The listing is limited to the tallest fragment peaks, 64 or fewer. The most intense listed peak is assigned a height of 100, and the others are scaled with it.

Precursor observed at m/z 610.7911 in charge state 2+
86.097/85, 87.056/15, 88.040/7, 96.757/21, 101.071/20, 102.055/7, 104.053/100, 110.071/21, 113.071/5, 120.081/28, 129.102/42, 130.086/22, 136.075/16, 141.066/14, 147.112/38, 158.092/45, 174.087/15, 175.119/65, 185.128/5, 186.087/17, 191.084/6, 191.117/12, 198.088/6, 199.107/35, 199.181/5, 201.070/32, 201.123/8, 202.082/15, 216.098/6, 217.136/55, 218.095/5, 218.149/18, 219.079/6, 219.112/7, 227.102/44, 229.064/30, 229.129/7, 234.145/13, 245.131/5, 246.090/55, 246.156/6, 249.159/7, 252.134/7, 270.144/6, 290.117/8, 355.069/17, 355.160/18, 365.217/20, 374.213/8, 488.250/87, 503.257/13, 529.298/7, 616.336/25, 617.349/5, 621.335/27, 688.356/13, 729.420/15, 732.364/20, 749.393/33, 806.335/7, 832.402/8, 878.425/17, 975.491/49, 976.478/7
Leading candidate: MNPEQGAQFAK
Confidence: very high, 99%
Elemental formula: C52H81N15O17S
Monoisotopic mass: 1219.5656 Da
Observed mass: 1219.568 Da
Fragment ions: 147.112 y(1); 218.149 y(2); 365.217 y(3); 621.335 y(6); 749.393 y(7); 878.425 y(8); 975.491 y(9); 488.250 y(9)^2+; 246.090 b(2); 129.102 y(1)-18; 130.086 y(1)-17; 201.123 y(2)-17; 732.364 y(7)-17; 229.064 b(2)-17; 218.095 a(2); 158.092 QG-28 internal; 186.087 QG internal; 191.117 FA-28 internal; 199.107 PE-28 internal; 219.112 FA internal; 227.102 PE internal; 355.160 PEQ internal; 87.056 immonium N; 101.071 immonium Q; 102.055 immonium E; 104.053 immonium M; 120.081 immonium F

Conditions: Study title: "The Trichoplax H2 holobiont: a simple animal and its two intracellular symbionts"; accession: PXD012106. The sample was prepared from Trichoplax sp. H2. Sample details: material: whole animals. Enzyme used for proteolysis: trypsin. Fragmentation: HCD; instrument: Q Exactive.